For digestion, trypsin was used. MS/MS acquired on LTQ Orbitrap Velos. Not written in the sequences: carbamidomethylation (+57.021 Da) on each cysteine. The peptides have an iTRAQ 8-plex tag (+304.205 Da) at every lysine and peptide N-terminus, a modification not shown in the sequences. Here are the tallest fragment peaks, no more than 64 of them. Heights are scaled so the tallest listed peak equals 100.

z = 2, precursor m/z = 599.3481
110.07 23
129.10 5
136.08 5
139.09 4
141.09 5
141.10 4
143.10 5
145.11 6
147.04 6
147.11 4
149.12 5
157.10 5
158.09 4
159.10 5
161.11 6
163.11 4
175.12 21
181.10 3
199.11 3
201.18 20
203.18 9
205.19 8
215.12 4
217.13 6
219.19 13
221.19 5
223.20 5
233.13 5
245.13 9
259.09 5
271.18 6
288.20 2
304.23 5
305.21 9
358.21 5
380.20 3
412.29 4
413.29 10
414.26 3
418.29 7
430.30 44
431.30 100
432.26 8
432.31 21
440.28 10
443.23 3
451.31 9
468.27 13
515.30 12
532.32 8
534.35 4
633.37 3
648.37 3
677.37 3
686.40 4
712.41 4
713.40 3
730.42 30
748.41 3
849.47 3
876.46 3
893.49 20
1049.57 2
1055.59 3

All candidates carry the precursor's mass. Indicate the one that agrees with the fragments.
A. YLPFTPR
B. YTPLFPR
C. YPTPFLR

Select C (YPTPFLR).

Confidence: very strong, 98%
Peak labels: 136.08 Imm-Y, 158.09 y1-NH3, 175.12 y1, 271.18 y2-NH3, 288.20 y2, 305.21 tag ion, 358.21 PFL internal, 440.28 a1, 443.23 PTPF internal, 468.27 b1, 515.30 y4-NH3, 532.32 y4, 633.37 y5, 648.37 b3-H2O, 712.41 y6-H2O, 713.40 y6-NH3, 730.42 y6